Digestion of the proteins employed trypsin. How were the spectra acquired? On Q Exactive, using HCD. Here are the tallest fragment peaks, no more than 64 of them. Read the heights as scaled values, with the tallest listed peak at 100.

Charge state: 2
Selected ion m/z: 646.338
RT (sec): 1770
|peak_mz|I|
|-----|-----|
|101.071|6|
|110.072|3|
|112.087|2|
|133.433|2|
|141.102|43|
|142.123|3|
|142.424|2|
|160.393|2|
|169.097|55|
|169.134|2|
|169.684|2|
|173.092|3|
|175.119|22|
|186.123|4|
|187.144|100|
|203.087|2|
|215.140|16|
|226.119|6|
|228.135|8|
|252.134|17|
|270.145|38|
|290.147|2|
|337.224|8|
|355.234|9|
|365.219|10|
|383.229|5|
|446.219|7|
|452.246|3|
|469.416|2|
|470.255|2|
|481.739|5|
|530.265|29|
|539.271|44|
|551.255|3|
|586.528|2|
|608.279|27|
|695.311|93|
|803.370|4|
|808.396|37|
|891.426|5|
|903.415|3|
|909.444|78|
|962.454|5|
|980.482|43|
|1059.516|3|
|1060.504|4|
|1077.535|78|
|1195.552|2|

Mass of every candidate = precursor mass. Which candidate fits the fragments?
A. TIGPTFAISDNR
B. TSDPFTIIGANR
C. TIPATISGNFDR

The answer is C, TIPATISGNFDR. Per candidate, the matched b and y ions number 5 for A, 1 for B and 12 for C.

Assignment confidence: 99%
Fragment assignments: Imm-R-NH3 at 112.087, internal PA-CO at 141.102, internal PA at 169.097, internal AT at 173.092, y1+ at 175.119, a2+ at 187.144, b2+ at 215.140, internal PAT-H2O at 252.134, internal PAT at 270.145, y2+ at 290.147, a4+ at 355.234, b4-H2O+ at 365.219, b4+ at 383.229, y8-H2O++ at 446.219, y9-H2O++ at 481.739, y10-H2O++ at 530.265, y10++ at 539.271, y4+ at 551.255, y5+ at 608.279, y6+ at 695.311, y7+ at 808.396, y8-H2O+ at 891.426, y8+ at 909.444, y9+ at 980.482, y10-H2O+ at 1059.516, y10-NH3+ at 1060.504, y10+ at 1077.535